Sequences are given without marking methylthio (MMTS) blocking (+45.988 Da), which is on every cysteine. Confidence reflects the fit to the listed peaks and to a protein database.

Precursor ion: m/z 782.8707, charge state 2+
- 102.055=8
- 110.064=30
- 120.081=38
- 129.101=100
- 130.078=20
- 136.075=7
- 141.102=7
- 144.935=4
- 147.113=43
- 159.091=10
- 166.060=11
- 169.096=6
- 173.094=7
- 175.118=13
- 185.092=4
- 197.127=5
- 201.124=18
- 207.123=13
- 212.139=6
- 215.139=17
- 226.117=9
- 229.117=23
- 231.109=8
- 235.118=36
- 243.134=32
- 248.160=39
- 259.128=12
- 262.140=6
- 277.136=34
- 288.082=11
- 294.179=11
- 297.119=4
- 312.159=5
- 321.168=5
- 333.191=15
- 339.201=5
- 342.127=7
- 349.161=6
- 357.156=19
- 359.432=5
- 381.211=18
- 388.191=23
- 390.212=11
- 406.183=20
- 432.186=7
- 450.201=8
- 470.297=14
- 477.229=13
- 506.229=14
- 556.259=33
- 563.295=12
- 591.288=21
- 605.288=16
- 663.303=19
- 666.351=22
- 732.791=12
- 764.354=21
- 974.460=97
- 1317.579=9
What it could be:
#1 IENPHPVDWNDTK [confident, 99%]
Elemental formula: C69H101N19O23
Theoretical neutral mass: 1563.7318 Da
Precursor mass error: -3.1 ppm
Bonds covered: 7 of 12
Taxon: Gallus gallus
Marked peaks: 102.055 Imm-E; 129.101 y(1)-H2O; 147.113 y(1); 159.091 Imm-W; 215.139 a(2); 243.134 b(2); 248.160 y(2); 349.161 int NPH; 477.229 y(4); 556.259 y(9)++; 563.295 a(5); 591.288 b(5); 663.303 y(5); 974.460 y(8); 1317.579 b(11)

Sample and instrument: Biological source: Gallus gallus. The proteins had been digested by trypsin. Acquired on Q Exactive.